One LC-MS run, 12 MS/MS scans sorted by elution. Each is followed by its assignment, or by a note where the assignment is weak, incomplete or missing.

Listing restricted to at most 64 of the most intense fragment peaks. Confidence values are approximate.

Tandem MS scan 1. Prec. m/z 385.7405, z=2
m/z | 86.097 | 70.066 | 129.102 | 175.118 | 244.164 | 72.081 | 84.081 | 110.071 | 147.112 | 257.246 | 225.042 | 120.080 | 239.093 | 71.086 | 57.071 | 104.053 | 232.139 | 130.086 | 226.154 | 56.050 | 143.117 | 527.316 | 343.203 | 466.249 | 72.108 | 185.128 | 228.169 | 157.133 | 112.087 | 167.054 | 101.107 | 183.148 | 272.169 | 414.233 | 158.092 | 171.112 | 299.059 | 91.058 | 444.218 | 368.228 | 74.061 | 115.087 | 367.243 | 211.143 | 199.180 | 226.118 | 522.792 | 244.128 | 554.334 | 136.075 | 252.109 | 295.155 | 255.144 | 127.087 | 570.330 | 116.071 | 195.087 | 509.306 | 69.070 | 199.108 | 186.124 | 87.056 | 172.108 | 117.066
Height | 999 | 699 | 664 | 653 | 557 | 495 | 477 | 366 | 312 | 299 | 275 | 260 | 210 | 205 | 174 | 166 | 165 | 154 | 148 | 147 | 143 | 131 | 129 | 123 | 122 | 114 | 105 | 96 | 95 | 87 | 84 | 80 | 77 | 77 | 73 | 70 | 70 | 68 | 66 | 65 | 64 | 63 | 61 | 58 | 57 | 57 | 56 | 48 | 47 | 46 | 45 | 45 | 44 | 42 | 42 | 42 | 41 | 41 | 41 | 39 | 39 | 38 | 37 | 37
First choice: KVPVEAK
Assignment confidence: 0.65
What each peak is:
m/z 147.112: y1
m/z 228.169: b2
m/z 129.102: y1-H2O
m/z 130.086: y1-NH3
m/z 211.143: b2-NH3
m/z 101.107: a1
m/z 70.066: Imm-P
m/z 72.081: Imm-V
m/z 84.081: Imm-K-NH3

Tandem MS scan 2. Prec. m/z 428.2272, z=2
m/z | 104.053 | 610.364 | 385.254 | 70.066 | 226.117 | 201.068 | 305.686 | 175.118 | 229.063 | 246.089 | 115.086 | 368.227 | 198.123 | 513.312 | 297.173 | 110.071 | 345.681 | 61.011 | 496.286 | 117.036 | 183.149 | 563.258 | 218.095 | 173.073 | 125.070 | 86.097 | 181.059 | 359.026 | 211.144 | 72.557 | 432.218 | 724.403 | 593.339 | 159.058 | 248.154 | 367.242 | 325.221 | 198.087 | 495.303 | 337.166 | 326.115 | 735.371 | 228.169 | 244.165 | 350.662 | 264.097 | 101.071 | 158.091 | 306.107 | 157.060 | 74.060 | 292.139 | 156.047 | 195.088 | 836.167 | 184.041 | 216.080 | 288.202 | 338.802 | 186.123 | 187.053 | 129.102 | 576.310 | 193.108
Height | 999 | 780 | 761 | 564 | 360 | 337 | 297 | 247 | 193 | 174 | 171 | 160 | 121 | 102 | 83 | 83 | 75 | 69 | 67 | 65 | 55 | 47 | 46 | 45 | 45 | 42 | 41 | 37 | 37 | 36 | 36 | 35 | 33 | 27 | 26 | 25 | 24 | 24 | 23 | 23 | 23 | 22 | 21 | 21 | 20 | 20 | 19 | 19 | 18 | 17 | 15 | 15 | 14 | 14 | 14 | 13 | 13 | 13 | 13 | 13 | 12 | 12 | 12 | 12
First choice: MNPQPIR
Assignment confidence: 0.99
Monoisotopic mass: 854.4433 Da; Precursor error: -4.0 ppm
What each peak is:
m/z 175.118: y1
m/z 288.202: y2
m/z 385.254: y3
m/z 513.312: y4
m/z 610.364: y5
m/z 305.686: y5(2+)
m/z 724.403: y6
m/z 246.089: b2
m/z 158.091: y1-NH3
m/z 367.242: y3-H2O
m/z 368.227: y3-NH3
m/z 495.303: y4-H2O
m/z 496.286: y4-NH3
m/z 593.339: y5-NH3
m/z 297.173: y5-NH3(2+)
m/z 229.063: b2-NH3
m/z 326.115: b3-NH3
m/z 218.095: a2
m/z 183.149: int(PI-CO)
m/z 198.123: int(PQ-CO)
m/z 211.144: int(PI)
m/z 226.117: int(PQ)
m/z 70.066: Imm-P
m/z 86.097: Imm-L/I
m/z 101.071: Imm-Q
m/z 104.053: Imm-M

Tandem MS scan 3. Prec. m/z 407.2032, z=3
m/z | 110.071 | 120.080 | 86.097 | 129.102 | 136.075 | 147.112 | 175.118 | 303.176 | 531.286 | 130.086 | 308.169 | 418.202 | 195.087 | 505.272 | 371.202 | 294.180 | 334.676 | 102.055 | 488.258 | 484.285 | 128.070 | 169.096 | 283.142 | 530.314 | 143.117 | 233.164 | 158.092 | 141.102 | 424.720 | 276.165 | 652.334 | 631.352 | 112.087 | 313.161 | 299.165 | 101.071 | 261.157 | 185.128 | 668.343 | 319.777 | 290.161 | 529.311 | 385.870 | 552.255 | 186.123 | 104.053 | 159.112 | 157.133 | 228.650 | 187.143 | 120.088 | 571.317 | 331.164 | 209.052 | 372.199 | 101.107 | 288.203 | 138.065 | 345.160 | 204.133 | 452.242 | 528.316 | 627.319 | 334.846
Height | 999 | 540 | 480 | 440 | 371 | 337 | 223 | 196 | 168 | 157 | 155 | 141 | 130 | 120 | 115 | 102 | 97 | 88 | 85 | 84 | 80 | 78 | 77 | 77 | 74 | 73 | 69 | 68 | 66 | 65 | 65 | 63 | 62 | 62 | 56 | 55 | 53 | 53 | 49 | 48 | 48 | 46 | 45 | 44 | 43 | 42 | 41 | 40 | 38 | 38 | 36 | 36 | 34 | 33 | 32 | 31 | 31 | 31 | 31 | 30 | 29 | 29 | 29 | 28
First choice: HGIPM(ox)HLDGAR
Assignment confidence: 0.99
Monoisotopic mass: 1218.5928 Da; Precursor error: -4.1 ppm
What each peak is:
m/z 175.118: y1
m/z 303.176: y3
m/z 418.202: y4
m/z 531.286: y5
m/z 668.343: y6
m/z 334.676: y6(2+)
m/z 195.087: b2
m/z 308.169: b3
m/z 552.255: b5
m/z 345.160: b6(2+)
m/z 158.092: y1-NH3
m/z 290.161: b3-H2O
m/z 488.258: b5-CH4SO
m/z 385.870: parent-CH4SO(3+)
m/z 86.097: Imm-L/I
m/z 104.053: Imm-M
m/z 110.071: Imm-H
m/z 112.087: Imm-R-NH3

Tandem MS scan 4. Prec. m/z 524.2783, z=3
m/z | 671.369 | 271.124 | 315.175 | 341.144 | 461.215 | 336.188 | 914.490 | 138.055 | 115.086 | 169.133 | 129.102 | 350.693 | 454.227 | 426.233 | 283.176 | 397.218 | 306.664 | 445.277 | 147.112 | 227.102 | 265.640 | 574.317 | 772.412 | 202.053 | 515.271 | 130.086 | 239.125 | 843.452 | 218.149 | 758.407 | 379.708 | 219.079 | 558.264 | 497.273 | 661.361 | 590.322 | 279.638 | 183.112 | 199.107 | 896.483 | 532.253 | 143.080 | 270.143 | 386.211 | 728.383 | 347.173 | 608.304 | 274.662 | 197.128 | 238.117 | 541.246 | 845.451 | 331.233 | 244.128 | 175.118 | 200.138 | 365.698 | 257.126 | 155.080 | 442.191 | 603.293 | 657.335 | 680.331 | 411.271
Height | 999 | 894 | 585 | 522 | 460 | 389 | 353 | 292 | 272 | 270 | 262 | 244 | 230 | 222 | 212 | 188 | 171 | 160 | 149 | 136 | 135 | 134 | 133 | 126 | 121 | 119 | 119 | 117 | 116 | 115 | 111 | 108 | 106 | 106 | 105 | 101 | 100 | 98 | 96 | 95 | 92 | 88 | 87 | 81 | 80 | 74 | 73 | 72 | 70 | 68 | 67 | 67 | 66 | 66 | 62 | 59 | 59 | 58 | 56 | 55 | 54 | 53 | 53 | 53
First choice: AM(ox)KNPVAATPENIAK
Assignment confidence: 0.99
Monoisotopic mass: 1569.8185 Da; Precursor error: -3.4 ppm
What each peak is:
m/z 147.112: y1
m/z 218.149: y2
m/z 331.233: y3
m/z 445.277: y4
m/z 574.317: y5
m/z 671.369: y6
m/z 336.188: y6(2+)
m/z 772.412: y7
m/z 843.452: y8
m/z 914.490: y9
m/z 219.079: b2
m/z 347.173: b3
m/z 461.215: b4
m/z 558.264: b5
m/z 279.638: b5(2+)
m/z 657.335: b6
m/z 129.102: y1-H2O
m/z 130.086: y1-NH3
m/z 200.138: y2-H2O
m/z 896.483: y9-H2O
m/z 155.080: b2-CH4SO
m/z 283.176: b3-CH4SO
m/z 397.218: b4-CH4SO
m/z 541.246: b5-NH3
m/z 271.124: b5-NH3(2+)
m/z 115.086: int(AA-CO)
m/z 143.080: int(AA)
m/z 169.133: int(PV-CO)
m/z 197.128: int(PV)
m/z 199.107: int(TP)
m/z 227.102: int(PE)
m/z 244.128: int(AAT)
m/z 270.143: int(ATP)
m/z 341.144: int(PEN)
m/z 442.191: int(TPEN)
m/z 454.227: int(PENI)

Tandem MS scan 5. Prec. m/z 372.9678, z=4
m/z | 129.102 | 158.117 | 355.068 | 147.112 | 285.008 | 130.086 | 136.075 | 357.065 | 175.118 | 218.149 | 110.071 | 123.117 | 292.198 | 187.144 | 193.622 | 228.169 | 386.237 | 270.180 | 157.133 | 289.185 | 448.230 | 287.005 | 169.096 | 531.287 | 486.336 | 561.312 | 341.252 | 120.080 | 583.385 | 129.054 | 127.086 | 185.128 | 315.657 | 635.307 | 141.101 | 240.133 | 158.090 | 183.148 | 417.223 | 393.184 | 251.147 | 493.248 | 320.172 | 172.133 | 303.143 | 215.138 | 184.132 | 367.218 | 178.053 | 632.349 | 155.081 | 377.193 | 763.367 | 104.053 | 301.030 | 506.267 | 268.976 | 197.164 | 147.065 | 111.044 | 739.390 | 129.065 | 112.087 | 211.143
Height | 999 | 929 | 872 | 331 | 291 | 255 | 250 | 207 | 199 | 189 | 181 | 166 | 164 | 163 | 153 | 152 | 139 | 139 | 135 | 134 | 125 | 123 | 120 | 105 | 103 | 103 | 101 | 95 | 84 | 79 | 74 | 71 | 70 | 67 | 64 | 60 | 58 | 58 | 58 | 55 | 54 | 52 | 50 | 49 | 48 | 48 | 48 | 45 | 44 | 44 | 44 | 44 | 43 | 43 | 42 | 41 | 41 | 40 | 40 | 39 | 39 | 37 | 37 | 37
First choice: VKLPSAHLEQPAAK
Assignment confidence: 0.99
Monoisotopic mass: 1487.8460 Da; Precursor error: -2.6 ppm
What each peak is:
m/z 147.112: y1
m/z 218.149: y2
m/z 289.185: y3
m/z 386.237: y4
m/z 193.622: y4(2+)
m/z 228.169: b2
m/z 341.252: b3
m/z 367.218: b7(2+)
m/z 129.102: y1-H2O
m/z 130.086: y1-NH3
m/z 739.390: y7-NH3
m/z 211.143: b2-NH3
m/z 110.071: Imm-H

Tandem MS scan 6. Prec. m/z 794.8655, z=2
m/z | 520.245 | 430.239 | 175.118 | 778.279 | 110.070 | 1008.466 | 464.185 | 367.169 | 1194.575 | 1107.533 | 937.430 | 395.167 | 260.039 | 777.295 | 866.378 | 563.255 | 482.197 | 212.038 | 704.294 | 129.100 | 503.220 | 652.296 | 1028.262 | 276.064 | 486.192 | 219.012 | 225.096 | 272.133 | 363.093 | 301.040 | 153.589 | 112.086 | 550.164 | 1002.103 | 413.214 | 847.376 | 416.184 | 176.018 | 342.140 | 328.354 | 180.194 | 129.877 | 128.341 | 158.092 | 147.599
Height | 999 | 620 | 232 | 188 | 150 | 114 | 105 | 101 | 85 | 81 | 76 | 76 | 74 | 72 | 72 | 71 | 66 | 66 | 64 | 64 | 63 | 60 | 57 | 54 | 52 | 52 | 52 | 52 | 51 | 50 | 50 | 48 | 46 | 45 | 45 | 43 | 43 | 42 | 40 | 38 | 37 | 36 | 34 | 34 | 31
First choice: AADHSVAASFSDPSAR
Assignment confidence: 0.90
Monoisotopic mass: 1587.7277 Da; Precursor error: -7.1 ppm
What each peak is:
m/z 175.118: y1
m/z 430.239: y4
m/z 937.430: y9
m/z 1008.466: y10
m/z 1107.533: y11
m/z 1194.575: y12
m/z 395.167: b4
m/z 482.197: b5
m/z 652.296: b7
m/z 158.092: y1-NH3
m/z 413.214: y4-NH3
m/z 464.185: b5-H2O
m/z 563.255: b6-H2O
m/z 367.169: a4
m/z 225.096: int(HS)
m/z 110.070: Imm-H
m/z 112.086: Imm-R-NH3

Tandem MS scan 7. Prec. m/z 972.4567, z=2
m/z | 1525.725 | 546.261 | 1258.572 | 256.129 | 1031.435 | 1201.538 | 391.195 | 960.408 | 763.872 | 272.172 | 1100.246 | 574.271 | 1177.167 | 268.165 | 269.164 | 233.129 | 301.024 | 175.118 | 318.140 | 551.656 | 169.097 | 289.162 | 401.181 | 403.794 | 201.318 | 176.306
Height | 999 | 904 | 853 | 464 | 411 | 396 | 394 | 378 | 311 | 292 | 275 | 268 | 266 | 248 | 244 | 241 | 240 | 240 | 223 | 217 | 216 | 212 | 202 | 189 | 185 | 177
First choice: YPGTPAVGGLAGGGQDAGENR
Assignment confidence: 0.90
Monoisotopic mass: 1942.9133 Da; Precursor error: -7.4 ppm
What each peak is:
m/z 175.118: y1
m/z 289.162: y2
m/z 546.261: y5
m/z 960.408: y10
m/z 1031.435: y11
m/z 1201.538: y13
m/z 1258.572: y14
m/z 1525.725: y17
m/z 318.140: b3
m/z 401.181: b4-H2O
m/z 233.129: a2
m/z 169.097: int(PA)
m/z 256.129: int(PGT)
m/z 268.165: int(PAV)

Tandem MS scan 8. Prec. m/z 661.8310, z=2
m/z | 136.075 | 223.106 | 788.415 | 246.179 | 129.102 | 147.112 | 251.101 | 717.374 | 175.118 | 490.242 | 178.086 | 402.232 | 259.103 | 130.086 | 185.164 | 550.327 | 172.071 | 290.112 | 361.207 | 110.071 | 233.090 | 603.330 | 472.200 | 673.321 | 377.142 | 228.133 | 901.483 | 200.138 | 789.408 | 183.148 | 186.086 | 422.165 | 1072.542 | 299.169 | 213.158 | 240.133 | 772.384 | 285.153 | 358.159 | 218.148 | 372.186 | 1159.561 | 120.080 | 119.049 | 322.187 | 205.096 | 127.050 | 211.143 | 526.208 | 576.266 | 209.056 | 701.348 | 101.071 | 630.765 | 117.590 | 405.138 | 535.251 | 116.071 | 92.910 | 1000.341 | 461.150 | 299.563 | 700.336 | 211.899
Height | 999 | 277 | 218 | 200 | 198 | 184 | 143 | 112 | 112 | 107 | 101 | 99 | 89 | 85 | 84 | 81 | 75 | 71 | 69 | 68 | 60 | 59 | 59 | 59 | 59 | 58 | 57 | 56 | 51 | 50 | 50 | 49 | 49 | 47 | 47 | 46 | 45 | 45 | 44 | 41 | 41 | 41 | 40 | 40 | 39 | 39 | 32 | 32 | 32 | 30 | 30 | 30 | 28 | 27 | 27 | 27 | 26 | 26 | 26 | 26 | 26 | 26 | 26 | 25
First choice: YSGNLANLEDVK
Assignment confidence: 0.99
Monoisotopic mass: 1321.6514 Da; Precursor error: -3.0 ppm
What each peak is:
m/z 147.112: y1
m/z 246.179: y2
m/z 361.207: y3
m/z 490.242: y4
m/z 603.330: y5
m/z 717.374: y6
m/z 788.415: y7
m/z 901.483: y8
m/z 251.101: b2
m/z 422.165: b4
m/z 535.251: b5
m/z 129.102: y1-H2O
m/z 130.086: y1-NH3
m/z 233.090: b2-H2O
m/z 290.112: b3-H2O
m/z 405.138: b4-NH3
m/z 223.106: a2
m/z 172.071: int(GN)
m/z 186.086: int(AN)
m/z 200.138: int(NL-CO)
m/z 228.133: int(NL)
m/z 259.103: int(SGN)
m/z 285.153: int(GNL)
m/z 299.169: int(NLA)
m/z 358.159: int(LED)
m/z 372.186: int(SGNL)
m/z 472.200: int(NLED)
m/z 136.075: Imm-Y

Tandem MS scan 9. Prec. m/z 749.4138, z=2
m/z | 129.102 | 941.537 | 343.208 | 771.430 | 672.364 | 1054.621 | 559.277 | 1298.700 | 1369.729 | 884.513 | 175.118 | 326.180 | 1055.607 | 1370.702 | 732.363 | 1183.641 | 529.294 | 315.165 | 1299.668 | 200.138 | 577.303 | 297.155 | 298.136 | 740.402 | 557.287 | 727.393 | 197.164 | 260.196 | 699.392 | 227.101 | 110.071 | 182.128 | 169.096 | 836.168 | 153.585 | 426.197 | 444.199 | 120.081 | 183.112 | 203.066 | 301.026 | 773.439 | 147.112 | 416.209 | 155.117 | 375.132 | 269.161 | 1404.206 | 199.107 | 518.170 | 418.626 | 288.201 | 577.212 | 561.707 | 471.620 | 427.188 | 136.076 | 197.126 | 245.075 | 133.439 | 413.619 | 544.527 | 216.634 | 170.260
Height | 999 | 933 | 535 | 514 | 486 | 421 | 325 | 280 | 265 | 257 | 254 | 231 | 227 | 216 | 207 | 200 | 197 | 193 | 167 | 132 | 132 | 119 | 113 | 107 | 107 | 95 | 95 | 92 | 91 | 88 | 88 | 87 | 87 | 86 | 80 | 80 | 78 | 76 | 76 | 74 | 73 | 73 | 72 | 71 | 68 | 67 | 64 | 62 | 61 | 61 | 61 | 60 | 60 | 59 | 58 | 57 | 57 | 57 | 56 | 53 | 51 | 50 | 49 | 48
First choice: KADELGLVLSEPAR
Assignment confidence: 0.99
Monoisotopic mass: 1496.8199 Da; Precursor error: -4.5 ppm
What each peak is:
m/z 175.118: y1
m/z 343.208: y3
m/z 559.277: y5
m/z 672.364: y6
m/z 771.430: y7
m/z 884.513: y8
m/z 941.537: y9
m/z 1054.621: y10
m/z 1298.700: y12
m/z 1369.729: y13
m/z 200.138: b2
m/z 315.165: b3
m/z 557.287: b5
m/z 727.393: b7
m/z 326.180: y3-NH3
m/z 182.128: b2-H2O
m/z 183.112: b2-NH3
m/z 297.155: b3-H2O
m/z 298.136: b3-NH3
m/z 426.197: b4-H2O
m/z 529.294: a5
m/z 740.402: parent-H2O(2+)
m/z 169.096: int(PA)
m/z 199.107: int(EP-CO)
m/z 227.101: int(EP)
m/z 245.075: int(DE)

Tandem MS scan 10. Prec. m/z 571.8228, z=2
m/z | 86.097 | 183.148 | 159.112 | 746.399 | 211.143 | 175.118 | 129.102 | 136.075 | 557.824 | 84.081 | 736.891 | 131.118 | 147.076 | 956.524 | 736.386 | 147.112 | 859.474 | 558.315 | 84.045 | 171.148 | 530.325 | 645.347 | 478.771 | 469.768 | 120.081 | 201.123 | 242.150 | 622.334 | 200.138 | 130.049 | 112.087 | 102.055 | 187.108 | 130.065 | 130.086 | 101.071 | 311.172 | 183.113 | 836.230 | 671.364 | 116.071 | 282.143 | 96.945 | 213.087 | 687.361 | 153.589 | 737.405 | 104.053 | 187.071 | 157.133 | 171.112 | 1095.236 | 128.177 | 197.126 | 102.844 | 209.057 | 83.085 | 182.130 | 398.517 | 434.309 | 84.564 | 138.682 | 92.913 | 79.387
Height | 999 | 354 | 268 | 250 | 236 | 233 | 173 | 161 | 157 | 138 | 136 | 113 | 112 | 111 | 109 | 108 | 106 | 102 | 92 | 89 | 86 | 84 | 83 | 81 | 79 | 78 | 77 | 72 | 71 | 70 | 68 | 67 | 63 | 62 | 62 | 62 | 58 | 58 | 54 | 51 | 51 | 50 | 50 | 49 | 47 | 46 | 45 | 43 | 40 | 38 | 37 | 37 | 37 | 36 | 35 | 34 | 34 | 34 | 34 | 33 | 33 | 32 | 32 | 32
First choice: SVPLTDEILR
Assignment confidence: 0.99
Monoisotopic mass: 1141.6343 Da; Precursor error: -2.8 ppm
What each peak is:
m/z 175.118: y1
m/z 530.325: y4
m/z 645.347: y5
m/z 746.399: y6
m/z 859.474: y7
m/z 956.524: y8
m/z 478.771: y8(2+)
m/z 187.108: b2
m/z 469.768: y8-H2O(2+)
m/z 159.112: a2
m/z 84.045: Imm-E-H2O
m/z 86.097: Imm-L/I
m/z 102.055: Imm-E
m/z 112.087: Imm-R-NH3

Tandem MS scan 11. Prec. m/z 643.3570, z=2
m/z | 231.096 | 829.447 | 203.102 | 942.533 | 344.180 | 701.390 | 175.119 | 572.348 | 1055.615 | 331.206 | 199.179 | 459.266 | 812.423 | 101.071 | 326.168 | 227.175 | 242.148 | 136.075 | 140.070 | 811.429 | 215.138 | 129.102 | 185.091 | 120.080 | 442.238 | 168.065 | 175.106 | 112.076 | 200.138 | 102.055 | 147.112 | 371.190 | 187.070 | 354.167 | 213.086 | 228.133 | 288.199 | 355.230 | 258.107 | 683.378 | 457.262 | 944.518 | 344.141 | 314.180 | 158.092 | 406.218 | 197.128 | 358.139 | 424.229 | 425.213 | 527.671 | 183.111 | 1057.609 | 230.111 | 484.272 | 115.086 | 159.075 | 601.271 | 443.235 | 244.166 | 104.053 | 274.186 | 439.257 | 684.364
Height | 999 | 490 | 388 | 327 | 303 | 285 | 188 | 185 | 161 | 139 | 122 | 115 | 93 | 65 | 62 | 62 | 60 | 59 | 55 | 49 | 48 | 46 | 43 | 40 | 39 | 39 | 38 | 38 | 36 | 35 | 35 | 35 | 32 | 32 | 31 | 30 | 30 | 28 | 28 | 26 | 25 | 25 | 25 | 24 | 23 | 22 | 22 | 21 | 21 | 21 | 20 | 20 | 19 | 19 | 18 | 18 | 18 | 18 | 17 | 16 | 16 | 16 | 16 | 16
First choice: TELLQEIQGVR
Assignment confidence: 0.99
Monoisotopic mass: 1284.7038 Da; Precursor error: -3.4 ppm
What each peak is:
m/z 175.119: y1
m/z 274.186: y2
m/z 331.206: y3
m/z 459.266: y4
m/z 572.348: y5
m/z 701.390: y6
m/z 829.447: y7
m/z 942.533: y8
m/z 1055.615: y9
m/z 231.096: b2
m/z 344.180: b3
m/z 457.262: b4
m/z 158.092: y1-NH3
m/z 314.180: y3-NH3
m/z 442.238: y4-NH3
m/z 683.378: y6-H2O
m/z 684.364: y6-NH3
m/z 812.423: y7-NH3
m/z 406.218: y7-H2O(2+)
m/z 213.086: b2-H2O
m/z 326.168: b3-H2O
m/z 439.257: b4-H2O
m/z 203.102: a2
m/z 199.179: int(LL-CO)
m/z 227.175: int(LL)
m/z 230.111: int(QE-CO)
m/z 242.148: int(LQ)
m/z 258.107: int(QE)
m/z 355.230: int(LLQ)
m/z 371.190: int(LQE)
m/z 484.272: int(ELLQ)
m/z 101.071: Imm-Q
m/z 102.055: Imm-E

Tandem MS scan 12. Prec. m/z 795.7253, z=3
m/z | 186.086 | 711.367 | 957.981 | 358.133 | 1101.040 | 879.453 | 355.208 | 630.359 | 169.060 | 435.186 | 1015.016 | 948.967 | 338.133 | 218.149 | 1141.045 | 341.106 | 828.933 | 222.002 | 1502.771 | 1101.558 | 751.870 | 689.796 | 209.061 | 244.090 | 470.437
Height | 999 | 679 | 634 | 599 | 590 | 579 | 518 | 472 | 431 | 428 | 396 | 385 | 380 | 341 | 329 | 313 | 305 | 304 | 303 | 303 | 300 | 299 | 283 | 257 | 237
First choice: NAGDIEEEYLRPNLSESLHAK
Assignment confidence: 0.90
Monoisotopic mass: 2384.1608 Da; Precursor error: -2.8 ppm
What each peak is:
m/z 218.149: y2
m/z 355.208: y3
m/z 828.933: y14(2+)
m/z 957.981: y16(2+)
m/z 186.086: b2
m/z 358.133: b4
m/z 948.967: y16-H2O(2+)
m/z 169.060: b2-NH3
m/z 341.106: b4-NH3
m/z 244.090: int(AGD)

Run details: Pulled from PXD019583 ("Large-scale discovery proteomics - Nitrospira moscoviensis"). The sample was taken from Nitrospira moscoviensis. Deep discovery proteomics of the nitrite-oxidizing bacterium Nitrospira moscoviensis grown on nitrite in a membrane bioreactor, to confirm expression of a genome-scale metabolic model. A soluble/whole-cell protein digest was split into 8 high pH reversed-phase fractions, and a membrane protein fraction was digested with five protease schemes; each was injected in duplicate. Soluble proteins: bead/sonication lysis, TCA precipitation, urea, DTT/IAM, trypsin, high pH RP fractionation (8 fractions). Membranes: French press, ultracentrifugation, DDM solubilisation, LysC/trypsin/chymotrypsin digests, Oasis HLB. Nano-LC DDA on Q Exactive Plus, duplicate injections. Conditions of this sample: run type: fraction series; strain: M-1; genome: NZ_CP011801.1; material: cells; medium: NOB mineral salts medium with nitrite; setting: membrane bioreactor, steady state; extract: soluble protein fraction, high pH reversed-phase fractionated; fraction: high pH fraction 3. Peptides were generated by digestion with trypsin.